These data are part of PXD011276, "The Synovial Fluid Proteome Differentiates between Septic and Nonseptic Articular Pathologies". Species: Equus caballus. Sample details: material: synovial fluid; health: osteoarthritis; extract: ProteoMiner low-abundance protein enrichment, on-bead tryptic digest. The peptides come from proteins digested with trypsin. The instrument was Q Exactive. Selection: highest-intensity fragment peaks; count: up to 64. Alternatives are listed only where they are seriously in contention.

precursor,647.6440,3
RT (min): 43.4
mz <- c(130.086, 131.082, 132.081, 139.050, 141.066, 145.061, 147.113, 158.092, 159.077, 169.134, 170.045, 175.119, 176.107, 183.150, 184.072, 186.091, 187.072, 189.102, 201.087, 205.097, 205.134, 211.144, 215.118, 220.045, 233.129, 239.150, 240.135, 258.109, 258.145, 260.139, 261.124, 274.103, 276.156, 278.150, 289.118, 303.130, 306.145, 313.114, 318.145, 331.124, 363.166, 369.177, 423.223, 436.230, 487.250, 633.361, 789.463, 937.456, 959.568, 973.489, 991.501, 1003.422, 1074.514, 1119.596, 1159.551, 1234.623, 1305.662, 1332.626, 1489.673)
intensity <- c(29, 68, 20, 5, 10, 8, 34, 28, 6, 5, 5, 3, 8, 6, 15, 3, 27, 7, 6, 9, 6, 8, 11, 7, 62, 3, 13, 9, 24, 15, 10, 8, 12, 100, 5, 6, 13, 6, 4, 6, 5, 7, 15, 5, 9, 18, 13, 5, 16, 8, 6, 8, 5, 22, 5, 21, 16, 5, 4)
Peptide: [Carbamidomethyl]-TFGSGEADC[Carbamidomethyl]GLRPLFEK (90%)
PTMs: carbamidomethylation on the N-terminus and carbamidomethylation on C9
Intensity explained: 61%
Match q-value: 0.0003
From protein: Prothrombin (F2, F7BFJ1)
Species: Equus caballus
Observed mass: 1939.910 Da
Residues the ladder does not order: S4-E6, G10-L11, P13-L14
Peaks accounted for:
y1	147.113
y2	276.156
y3	423.223
y5	633.361
y6	789.463
y8	959.568
y9	1119.596
y10	1234.623
y11	1305.662
b1	159.077
b2	306.145
b3	363.166
y1-17	130.086
y2-18	258.145
a1	131.082
a2	278.150
internal GS	145.061
internal PL-28	183.150
internal GE	187.072
internal EA	201.087
internal FG	205.097
internal PL	211.144
internal GEA	258.109
internal SGE	274.103
internal GSGE	331.124